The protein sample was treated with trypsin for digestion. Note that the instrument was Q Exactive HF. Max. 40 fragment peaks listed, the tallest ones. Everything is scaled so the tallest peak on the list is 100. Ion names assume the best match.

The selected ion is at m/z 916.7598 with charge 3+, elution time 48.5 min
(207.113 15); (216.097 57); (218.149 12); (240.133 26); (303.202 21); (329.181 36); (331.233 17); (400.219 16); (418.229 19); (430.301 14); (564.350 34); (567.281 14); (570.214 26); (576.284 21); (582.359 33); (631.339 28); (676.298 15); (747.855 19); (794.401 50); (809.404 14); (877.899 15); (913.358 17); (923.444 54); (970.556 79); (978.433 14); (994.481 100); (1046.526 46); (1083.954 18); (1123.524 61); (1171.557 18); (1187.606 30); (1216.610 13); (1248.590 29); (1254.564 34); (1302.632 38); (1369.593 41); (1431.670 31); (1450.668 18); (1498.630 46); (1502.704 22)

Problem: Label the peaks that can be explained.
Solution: 994.481 is y9, 1123.524 is y10, 923.444 is y8, 794.401 is y7, 1498.630 is y13, 1369.593 is y12, 1254.564 is y11, 564.350 is b5-18, 582.359 is b5, 631.339 is y6, 570.214 is int(PENND), 240.133 is b2-18, 303.202 is y3, 576.284 is b10^2, 747.855 is b13^2, 418.229 is y4, 1083.954 is y19^2, 400.219 is y4-18, 877.899 is b15^2, 676.298 is y12-18^2, 567.281 is b10-18^2

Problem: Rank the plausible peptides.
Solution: EKKPVPENNDVEDMEAEYNVDGVK (prob. 99%)

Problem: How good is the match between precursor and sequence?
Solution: Calculation gives m/z 916.7605, hence an error of -0.7 ppm.

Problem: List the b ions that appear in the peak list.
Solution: b5, b10, b13 and b15.

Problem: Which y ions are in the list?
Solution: y3, y4, y6, y7, y8, y9, y10, y11, y12, y13 and y19.